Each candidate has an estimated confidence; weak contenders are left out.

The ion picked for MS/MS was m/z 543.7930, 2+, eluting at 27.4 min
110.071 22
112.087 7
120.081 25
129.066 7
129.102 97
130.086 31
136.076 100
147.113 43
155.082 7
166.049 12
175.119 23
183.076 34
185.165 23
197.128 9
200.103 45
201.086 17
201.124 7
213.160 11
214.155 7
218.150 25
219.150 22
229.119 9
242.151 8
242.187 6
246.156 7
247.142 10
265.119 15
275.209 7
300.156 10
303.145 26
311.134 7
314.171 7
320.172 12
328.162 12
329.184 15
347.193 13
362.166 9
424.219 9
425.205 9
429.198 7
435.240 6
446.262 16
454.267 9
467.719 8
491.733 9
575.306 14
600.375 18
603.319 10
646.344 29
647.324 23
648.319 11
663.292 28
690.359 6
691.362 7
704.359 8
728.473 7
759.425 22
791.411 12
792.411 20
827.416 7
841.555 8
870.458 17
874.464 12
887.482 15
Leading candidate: AQQLAEVEAK [99%]
Mods: none; Molecular formula: C46H79N13O17; Error: -0.2 ppm; Protein match: Major vault protein (MVP, G1SVM1); Residues: 784-793; Species: Oryctolagus cuniculus
Interpreted peaks:
- 147.11: y1
- 218.15: y2
- 347.19: y3
- 446.26: y4
- 575.31: y5
- 646.34: y6
- 759.43: y7
- 887.48: y8
- 200.10: b2
- 328.16: b3
- 129.10: y1-H2O
- 130.09: y1-NH3
- 201.12: y2-NH3
- 329.18: y3-H2O
- 870.46: y8-NH3
- 435.24: y8-H2O++
- 183.08: b2-NH3
- 311.13: b3-NH3
- 424.22: b4-NH3
- 300.16: int AEV
- 314.17: int LAE
- 429.20: int AEVE

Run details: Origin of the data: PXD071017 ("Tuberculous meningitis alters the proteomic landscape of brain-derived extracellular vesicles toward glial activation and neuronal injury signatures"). The material is from Oryctolagus cuniculus. Brain tissue EVs isolated by differential centrifugation and size exclusion chromatography; SDS solubilization, trypsin/LysC digestion, C18 desalting; nanoLC-MS/MS on Orbitrap Exploris 240, 110 min gradient, label-free. Experimental condition: material: brain-derived extracellular vesicles. Enzyme: trypsin. Note that the instrument was Orbitrap Exploris 240.